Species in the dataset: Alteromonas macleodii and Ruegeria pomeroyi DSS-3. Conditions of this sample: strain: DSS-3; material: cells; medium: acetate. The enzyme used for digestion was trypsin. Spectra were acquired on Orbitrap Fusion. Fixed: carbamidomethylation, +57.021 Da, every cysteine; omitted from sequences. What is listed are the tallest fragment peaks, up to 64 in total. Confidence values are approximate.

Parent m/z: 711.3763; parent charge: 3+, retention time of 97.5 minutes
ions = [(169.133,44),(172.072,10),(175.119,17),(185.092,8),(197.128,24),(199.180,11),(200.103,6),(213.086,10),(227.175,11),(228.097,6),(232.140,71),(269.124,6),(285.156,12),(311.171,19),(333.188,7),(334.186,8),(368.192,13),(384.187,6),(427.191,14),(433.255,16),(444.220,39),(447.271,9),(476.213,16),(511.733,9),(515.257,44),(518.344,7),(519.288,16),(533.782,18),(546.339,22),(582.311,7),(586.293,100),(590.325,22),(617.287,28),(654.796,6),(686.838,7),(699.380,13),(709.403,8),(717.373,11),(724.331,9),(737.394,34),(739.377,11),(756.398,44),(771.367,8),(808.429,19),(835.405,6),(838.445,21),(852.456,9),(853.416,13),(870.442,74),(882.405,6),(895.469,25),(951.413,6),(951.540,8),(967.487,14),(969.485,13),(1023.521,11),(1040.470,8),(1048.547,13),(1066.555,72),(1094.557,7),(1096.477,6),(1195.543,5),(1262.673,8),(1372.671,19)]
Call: VPVHIYEIDPVNGLAAPDGR - 0.99
Calculated monoisotopic mass: 2131.1062 Da
Precursor mass error: +0.4 ppm
Cleavages seen: 15 of 19
Order not shown by the fragments: V1-P2, V3-H4, I8-D9, P17-D18
Ions assigned: {"169.133": "a2", "172.072": "int. NG", "175.119": "y1", "185.092": "int. DP-28", "197.128": "b2", "213.086": "int. DP", "232.140": "y2", "285.156": "int. NGL", "311.171": "int. PVN", "334.186": "int. PVH", "368.192": "int. PVNG", "427.191": "y4-17", "433.255": "b4", "444.220": "y4", "447.271": "int. PVHI", "515.257": "y5", "518.344": "a5", "533.782": "b9^2", "546.339": "b5", "582.311": "b10^2", "586.293": "y6", "699.380": "y7", "709.403": "b6", "717.373": "b13^2", "739.377": "y8-17", "756.398": "y8", "838.445": "b7", "853.416": "y9-17", "870.442": "y9", "1048.547": "b9-18", "1066.555": "b9", "1262.673": "b11"}
Another precursor seems to contribute: VPDSPPMSASAAQSAFASVSAR/3 at m/z 712.01, with y3 333.188, y5 519.288, y6 590.325, b7 724.331, y7 737.394, y8 808.429, b9 882.405, y10 1023.521, b11 1040.470, y11 1094.557